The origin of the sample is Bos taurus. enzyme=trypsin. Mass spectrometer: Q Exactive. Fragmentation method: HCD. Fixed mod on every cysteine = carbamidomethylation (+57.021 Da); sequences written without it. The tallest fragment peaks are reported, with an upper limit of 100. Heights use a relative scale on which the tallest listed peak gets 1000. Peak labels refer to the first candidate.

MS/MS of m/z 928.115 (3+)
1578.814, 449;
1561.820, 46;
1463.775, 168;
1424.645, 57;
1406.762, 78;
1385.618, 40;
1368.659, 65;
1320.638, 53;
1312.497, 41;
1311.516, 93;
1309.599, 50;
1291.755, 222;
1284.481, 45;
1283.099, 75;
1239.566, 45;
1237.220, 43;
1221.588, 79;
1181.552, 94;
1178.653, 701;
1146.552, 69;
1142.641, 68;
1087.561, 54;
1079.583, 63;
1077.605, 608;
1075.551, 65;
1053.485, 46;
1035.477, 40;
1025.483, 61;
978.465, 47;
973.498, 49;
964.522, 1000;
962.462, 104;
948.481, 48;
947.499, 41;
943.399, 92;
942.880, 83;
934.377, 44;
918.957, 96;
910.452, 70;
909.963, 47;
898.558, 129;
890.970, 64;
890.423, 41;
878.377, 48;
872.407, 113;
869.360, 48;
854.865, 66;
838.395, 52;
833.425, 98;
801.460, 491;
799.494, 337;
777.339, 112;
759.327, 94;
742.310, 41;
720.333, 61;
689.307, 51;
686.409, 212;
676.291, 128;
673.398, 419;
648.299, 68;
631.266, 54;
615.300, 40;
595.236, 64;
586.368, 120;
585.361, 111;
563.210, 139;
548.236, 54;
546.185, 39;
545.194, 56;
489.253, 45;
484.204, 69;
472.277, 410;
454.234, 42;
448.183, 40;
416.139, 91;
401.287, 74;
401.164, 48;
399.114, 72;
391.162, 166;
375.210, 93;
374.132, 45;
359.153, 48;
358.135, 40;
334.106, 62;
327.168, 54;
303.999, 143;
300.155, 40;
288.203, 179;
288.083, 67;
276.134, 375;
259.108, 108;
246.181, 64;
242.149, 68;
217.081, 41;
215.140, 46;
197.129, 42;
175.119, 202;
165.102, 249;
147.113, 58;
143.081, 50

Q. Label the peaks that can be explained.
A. b2+ 143.081, y1+ 147.113, y2+ 246.181, b4+ 359.153, b5-H2O+ 454.234, y4+ 472.277, y5+ 585.361, y6+ 686.409, y7+ 799.494, b17-H2O++ 869.360, b17++ 878.377, y8+ 898.558, b18-NH3++ 934.377, b18++ 942.880, y10+ 1142.641, b12+ 1181.552, b13+ 1309.599, y24++ 1320.638, b14+ 1424.645

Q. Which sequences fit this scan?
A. AADTLSALHGDEQDSEDEVLTLPEVK (0.99)
Further peaks fit a co-eluting peptide: FQDGDLTLYQSNAILR, 2+, precursor 927.47. Ions: y1+ 175.119, b2+ 276.134, y2+ 288.203, b3+ 391.162, y3+ 401.287, b4+ 448.183, b5+ 563.210, y5+ 586.368, y6+ 673.398, b6+ 676.291, b7+ 777.339, y7+ 801.460, b8+ 890.423, y8+ 964.522, b9+ 1053.485, y9+ 1077.605, y10+ 1178.653, y12+ 1406.762, y14+ 1578.814